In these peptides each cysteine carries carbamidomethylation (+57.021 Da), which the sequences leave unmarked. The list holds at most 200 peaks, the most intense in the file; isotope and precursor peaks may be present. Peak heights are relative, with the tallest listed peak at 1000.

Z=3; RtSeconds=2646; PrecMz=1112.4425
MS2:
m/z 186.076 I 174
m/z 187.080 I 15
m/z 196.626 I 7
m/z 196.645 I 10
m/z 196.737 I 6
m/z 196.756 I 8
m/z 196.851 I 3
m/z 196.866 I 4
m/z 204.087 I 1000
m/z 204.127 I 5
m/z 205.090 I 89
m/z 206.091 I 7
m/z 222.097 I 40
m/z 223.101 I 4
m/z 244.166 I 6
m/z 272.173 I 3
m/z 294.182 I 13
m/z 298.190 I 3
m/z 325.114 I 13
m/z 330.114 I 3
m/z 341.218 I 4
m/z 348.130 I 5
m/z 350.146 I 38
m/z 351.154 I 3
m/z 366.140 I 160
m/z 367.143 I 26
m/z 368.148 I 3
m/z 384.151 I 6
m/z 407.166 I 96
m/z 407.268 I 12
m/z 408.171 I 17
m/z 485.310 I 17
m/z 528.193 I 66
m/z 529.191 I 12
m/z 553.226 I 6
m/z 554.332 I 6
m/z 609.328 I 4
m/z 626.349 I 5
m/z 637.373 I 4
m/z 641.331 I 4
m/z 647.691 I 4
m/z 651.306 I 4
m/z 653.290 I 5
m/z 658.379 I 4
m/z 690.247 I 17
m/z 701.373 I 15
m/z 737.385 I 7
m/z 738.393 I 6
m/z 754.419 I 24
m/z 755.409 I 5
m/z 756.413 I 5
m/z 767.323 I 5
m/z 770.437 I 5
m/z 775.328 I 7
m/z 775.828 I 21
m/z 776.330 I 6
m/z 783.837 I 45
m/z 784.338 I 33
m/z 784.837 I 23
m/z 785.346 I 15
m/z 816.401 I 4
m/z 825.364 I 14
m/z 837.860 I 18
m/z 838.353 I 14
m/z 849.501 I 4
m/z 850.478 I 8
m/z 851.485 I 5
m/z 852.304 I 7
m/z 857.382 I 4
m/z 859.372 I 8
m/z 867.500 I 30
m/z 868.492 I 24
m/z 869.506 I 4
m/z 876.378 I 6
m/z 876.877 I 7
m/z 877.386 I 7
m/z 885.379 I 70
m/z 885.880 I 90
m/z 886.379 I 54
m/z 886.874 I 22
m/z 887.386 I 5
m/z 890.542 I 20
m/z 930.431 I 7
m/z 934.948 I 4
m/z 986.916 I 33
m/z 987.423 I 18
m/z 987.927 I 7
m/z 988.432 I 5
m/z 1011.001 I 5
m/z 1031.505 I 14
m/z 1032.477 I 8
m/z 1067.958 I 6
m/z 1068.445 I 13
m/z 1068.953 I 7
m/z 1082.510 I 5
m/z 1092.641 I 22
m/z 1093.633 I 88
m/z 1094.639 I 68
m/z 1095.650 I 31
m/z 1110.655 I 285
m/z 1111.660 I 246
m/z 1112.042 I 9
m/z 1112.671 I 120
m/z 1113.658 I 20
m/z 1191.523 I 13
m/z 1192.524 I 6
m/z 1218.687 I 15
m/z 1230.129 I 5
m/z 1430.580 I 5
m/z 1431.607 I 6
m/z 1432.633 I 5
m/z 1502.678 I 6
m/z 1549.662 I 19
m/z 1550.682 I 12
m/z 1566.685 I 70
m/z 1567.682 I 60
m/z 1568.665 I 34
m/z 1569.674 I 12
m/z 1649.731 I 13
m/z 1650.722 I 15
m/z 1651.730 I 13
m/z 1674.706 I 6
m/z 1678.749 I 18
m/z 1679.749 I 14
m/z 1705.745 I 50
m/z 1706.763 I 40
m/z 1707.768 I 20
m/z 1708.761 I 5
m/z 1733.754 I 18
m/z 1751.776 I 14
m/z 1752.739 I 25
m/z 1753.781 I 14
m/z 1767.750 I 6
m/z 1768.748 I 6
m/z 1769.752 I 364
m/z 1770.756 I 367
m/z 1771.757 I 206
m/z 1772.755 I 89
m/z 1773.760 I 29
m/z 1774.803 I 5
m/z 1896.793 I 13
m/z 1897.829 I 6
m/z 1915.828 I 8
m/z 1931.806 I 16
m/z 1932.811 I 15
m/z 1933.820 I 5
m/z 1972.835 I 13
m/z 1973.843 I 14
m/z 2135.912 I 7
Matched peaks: 294.18 is y2 | 407.27 is y3 | 701.37 is y5 | 1191.52 is y9 | 637.37 is y5-CH4SO | 186.08 is HexNAc-H2O | 204.09 is HexNAc | 366.14 is HexHexNAc | 528.19 is Hex2HexNAc | 783.84 is Y0 2+ | 885.38 is Y1 2+ | 986.92 is Y2 2+ | 1566.69 is Y0 | 1769.75 is Y1 | 1972.84 is Y2 | 187.08 is HexNAc-H2O M+1 | 205.09 is HexNAc M+1 | 206.09 is HexNAc M+2 | 367.14 is HexHexNAc M+1 | 368.15 is HexHexNAc M+2 | 529.19 is Hex2HexNAc M+1 | 784.34 is Y0 2+ M+1 | 784.84 is Y0 2+ M+2 | 885.88 is Y1 2+ M+1 | 886.38 is Y1 2+ M+2 | 886.87 is Y1 2+ M+3 | 987.42 is Y2 2+ M+1 | 987.93 is Y2 2+ M+2 | 988.43 is Y2 2+ M+3 | 1192.52 is y9 M+1 | 1567.68 is Y0 M+1 | 1770.76 is Y1 M+1 | 1771.76 is Y1 M+2 | 1772.76 is Y1 M+3 | 1973.84 is Y2 M+1
Best hit: FNNCTNDM[Oxidation]FLFK carrying about 1769 Da of N-glycan of unsettled composition
Confidence: 0.90

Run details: The analysed material came from Homo sapiens. Experimental condition: health: colorectal cancer. Enzyme used for proteolysis: trypsin. Spectra were recorded on Q Exactive using HCD fragmentation.